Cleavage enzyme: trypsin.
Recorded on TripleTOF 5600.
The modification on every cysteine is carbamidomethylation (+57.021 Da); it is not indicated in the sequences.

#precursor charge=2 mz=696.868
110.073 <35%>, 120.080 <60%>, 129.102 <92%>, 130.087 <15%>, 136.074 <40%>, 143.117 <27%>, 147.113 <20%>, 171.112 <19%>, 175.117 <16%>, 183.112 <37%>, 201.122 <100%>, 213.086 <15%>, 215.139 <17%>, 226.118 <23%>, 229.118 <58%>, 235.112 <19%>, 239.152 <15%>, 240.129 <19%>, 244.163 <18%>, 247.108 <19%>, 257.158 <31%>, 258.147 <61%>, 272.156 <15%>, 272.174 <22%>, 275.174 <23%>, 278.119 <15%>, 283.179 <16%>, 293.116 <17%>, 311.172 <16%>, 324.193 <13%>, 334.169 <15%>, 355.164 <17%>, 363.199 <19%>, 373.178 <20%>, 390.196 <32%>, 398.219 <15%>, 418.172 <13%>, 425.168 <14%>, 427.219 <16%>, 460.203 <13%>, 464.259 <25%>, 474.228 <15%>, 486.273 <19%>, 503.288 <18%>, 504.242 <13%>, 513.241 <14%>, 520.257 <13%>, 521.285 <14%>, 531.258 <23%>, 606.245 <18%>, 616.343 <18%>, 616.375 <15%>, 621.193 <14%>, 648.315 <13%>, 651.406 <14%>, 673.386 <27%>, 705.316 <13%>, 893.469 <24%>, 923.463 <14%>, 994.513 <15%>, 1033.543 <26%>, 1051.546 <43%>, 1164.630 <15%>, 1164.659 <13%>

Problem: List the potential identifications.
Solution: EVIGTGYGILDQK - very strong, 99%

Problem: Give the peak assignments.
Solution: a2 = 201.12, y1-H2O = 129.10, y2-NH3 = 258.15, b2 = 229.12, y10 = 1051.55, immonium Y = 136.07, y3 = 390.20, y2-H2O = 257.16, y6 = 673.39, y10-H2O = 1033.54, y8 = 893.47, y2 = 275.17, y1 = 147.11, y3-NH3 = 373.18, y4 = 503.29, y5 = 616.38, y1-NH3 = 130.09, y11 = 1164.63, y9 = 994.51, b3-H2O = 324.19

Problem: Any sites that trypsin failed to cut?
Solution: None were missed.